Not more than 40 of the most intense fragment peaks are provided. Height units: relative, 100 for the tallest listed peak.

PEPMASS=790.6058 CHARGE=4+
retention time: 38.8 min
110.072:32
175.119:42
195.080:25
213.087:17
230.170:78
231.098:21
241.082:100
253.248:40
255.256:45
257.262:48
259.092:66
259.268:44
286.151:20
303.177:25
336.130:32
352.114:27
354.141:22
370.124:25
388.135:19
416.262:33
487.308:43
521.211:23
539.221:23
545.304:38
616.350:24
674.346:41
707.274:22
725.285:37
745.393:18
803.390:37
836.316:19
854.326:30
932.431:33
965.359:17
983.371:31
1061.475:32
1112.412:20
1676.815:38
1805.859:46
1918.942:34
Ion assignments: 175.119 is y1 +R; 303.177 is y2 +Q; 416.262 is y3 +I; 545.304 is y4 +E; 674.346 is y5 +E; 803.390 is y6 +E; 932.431 is y7 +E; 1061.475 is y8 +E; 1676.815 is y11 +K(tmt)EE; 1805.859 is y12 +E; 1918.942 is y13 +L; 354.141 is b3 +ESH; 539.221 is b5 +GQ; 725.285 is b7 +GE; 854.326 is b8 +E; 983.371 is b9 +E; 1112.412 is b10 +E; 286.151 is y2-NH3; 336.130 is b3-H2O; 521.211 is b5-H2O; 707.274 is b7-H2O; 836.316 is b8-H2O; 965.359 is b9-H2O; 231.098 is int. EE-CO; 241.082 is int. EE-H2O; 259.092 is int. EE; 370.124 is int. EEE-H2O; 388.135 is int. EEE; 487.308 is int. EK(tmt); 616.350 is int. EK(tmt)E; 745.393 is int. EK(tmt)EE; 110.072 is H immonium; 230.170 is tag ion
Proposed sequence: ESHGQGEEEEELEK(tmt)EEEEEEEIQR
Chance of being right: 99%
Other possibilities: none close
Calculated mass: 3158.3850 Da
Precursor error: +2.9 ppm
Explained intensity: 82%
Precursor neutral mass: 3158.394 Da
Stretches of unproven order: E1-H3, G4-Q5, G6-E7, K14-E16

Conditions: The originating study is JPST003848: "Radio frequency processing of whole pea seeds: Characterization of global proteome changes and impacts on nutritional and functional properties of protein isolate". Source species: Lathyrus oleraceus subsp. oleraceus. The sample: material: seed protein isolate. Peptides were generated by digestion with trypsin. Mass spectrometer: Q Exactive.